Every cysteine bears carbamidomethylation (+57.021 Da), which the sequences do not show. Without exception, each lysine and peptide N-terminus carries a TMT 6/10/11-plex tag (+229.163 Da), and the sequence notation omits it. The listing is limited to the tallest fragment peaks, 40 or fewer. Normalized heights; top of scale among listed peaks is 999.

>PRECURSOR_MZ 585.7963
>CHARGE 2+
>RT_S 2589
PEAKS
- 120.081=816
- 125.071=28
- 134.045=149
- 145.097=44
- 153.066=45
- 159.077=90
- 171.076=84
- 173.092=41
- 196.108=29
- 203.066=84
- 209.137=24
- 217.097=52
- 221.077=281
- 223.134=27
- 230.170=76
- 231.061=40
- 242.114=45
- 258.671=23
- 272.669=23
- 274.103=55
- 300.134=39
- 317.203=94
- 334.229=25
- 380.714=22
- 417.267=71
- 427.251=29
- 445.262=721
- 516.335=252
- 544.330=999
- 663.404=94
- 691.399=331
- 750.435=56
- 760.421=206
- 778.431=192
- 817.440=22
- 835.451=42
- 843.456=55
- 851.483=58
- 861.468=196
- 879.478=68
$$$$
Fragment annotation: 134.045 [y1], 221.077 [y2], 317.203 [b1], 445.262 [b2], 544.330 [b3], 691.399 [b4], 778.431 [b5], 879.478 [b6], 203.066 [y2-H2O], 274.103 [y3-H2O], 427.251 [b2-H2O], 760.421 [b5-H2O], 861.468 [b6-H2O], 417.267 [a2], 516.335 [a3], 663.404 [a4], 750.435 [a5], 851.483 [a6], 145.097 [int TA-CO], 159.077 [int AS], 173.092 [int TA], 120.081 [imm. F], 230.170 [tag ion]
Best hit: SQVFSTASD, probability 0.99
Formula: C47[13C]4H80N11[15N]O19 | Calculated mass: 1169.5767 Da | Intensity explained: 89% | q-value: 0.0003 | Measured neutral mass: 1169.578 Da | Specificity: one end was not made by the enzyme | Stretches of unproven order: none

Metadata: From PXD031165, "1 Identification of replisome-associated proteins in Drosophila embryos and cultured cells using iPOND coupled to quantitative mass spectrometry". The sample material stems from Drosophila melanogaster. Conditions of this sample: extract: iPOND streptavidin pull-down of EdU-labelled nascent chromatin; multiplexed conditions: EdU pulse and thymidine chase replicates. Proteins were subjected to digestion with trypsin. Fragmentation method: HCD.